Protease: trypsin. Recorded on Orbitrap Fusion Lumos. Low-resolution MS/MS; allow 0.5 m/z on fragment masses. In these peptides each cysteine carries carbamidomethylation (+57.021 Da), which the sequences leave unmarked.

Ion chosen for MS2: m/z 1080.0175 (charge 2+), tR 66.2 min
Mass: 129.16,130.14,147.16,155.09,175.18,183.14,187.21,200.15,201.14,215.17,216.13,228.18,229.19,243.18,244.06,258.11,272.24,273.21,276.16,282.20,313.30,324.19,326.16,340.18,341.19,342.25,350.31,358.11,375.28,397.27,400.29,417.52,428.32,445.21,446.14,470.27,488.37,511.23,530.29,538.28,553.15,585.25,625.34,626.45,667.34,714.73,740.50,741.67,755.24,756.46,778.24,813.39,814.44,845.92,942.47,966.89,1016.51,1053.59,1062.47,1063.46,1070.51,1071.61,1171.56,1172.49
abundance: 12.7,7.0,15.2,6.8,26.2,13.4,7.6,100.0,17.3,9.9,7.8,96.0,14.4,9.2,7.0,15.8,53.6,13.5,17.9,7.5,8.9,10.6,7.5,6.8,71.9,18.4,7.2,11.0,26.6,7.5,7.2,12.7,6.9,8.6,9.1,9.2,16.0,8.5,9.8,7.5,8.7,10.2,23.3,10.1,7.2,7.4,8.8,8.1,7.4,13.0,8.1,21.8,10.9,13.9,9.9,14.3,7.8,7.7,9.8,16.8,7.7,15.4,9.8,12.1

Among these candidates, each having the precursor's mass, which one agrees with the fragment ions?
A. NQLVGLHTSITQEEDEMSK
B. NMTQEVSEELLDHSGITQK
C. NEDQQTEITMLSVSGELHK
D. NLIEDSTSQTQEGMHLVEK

NLIEDSTSQTQEGMHLVEK, labeled D.

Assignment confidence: 0.99
Explained peaks:
m/z 129.16: y(1)-H2O
m/z 147.16: y(1)
m/z 200.15: a(2)
m/z 228.18: b(2)
m/z 258.11: y(2)-H2O
m/z 276.16: y(2)
m/z 313.30: a(3)
m/z 324.19: b(3)-NH3
m/z 341.19: b(3)
m/z 375.28: y(3)
m/z 470.27: b(4)
m/z 488.37: y(4)
m/z 585.25: b(5)
m/z 625.34: y(5)
m/z 626.45: y(5) 13C
m/z 756.46: y(6)
m/z 813.39: y(7)
m/z 814.44: y(7) 13C
m/z 942.47: y(8)
m/z 1053.59: y(9)-NH3
m/z 1070.51: y(9)
m/z 1171.56: y(10)